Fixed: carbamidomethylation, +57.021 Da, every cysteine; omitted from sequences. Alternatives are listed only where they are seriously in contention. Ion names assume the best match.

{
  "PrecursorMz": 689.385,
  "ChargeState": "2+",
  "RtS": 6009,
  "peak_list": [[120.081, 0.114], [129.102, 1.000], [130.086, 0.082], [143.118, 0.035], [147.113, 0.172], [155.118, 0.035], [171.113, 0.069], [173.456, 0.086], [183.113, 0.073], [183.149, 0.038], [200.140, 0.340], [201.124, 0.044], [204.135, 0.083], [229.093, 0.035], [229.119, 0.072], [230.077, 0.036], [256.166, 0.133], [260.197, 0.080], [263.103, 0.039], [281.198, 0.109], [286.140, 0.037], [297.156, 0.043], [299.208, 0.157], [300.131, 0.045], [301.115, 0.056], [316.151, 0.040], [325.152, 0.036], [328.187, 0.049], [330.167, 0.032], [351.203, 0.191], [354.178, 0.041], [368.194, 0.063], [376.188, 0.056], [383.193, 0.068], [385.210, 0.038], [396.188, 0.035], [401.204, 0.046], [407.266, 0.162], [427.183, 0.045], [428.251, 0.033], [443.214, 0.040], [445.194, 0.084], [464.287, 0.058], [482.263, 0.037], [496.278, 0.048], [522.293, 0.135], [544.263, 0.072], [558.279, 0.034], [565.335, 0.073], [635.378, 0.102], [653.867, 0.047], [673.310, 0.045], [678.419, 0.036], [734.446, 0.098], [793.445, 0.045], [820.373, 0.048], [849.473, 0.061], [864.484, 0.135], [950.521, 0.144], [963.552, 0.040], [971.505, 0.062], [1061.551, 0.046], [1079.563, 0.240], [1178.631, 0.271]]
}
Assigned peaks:
y(1)+ 147.113
y(2)+ 260.197
y(3)+ 407.266
y(4)+ 522.293
y(5)+ 635.378
y(6)+ 734.446
y(7)+ 849.473
y(8)+ 950.521
y(9)+ 1079.563
y(10)+ 1178.631
y(11)++ 653.867
b(2)+ 200.140
b(3)+ 299.208
b(4)+ 428.251
b(9)+ 971.505
y(1)-H2O+ 129.102
y(1)-NH3+ 130.086
y(9)-H2O+ 1061.551
b(2)-NH3+ 183.113
b(3)-H2O+ 281.198
internal VE-CO 201.124
internal VE 229.119
internal DF 263.103
internal TDV 316.151
internal DVL 328.187
internal VET 330.167
internal LDF 376.188
internal DVLD 443.214
internal VETD 445.194
Imm-F 120.081
Ranking: {"AKVETDVLDFLK": "99%"}
Molecular formula: C63H104N14O20
Monoisotopic mass: 1376.7551 Da
Intensity explained: 67%
Bonds covered: 11 of 11
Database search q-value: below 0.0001
From protein: Glycine--tRNA ligase beta subunit (glyS, Q8RH44)
Species: Fusobacterium nucleatum
Neutral mass: 1376.755 Da

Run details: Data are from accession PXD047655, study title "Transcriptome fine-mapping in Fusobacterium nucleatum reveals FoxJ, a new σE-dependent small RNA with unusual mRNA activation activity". Sample organism: Fusobacterium nucleatum subsp. nucleatum ATCC 23726. Experimental condition: strain: ATCC 23726; material: cells; genome: NZ_CP028109.1. Enzyme used for proteolysis: trypsin. How were the spectra acquired? On Orbitrap Fusion, using HCD.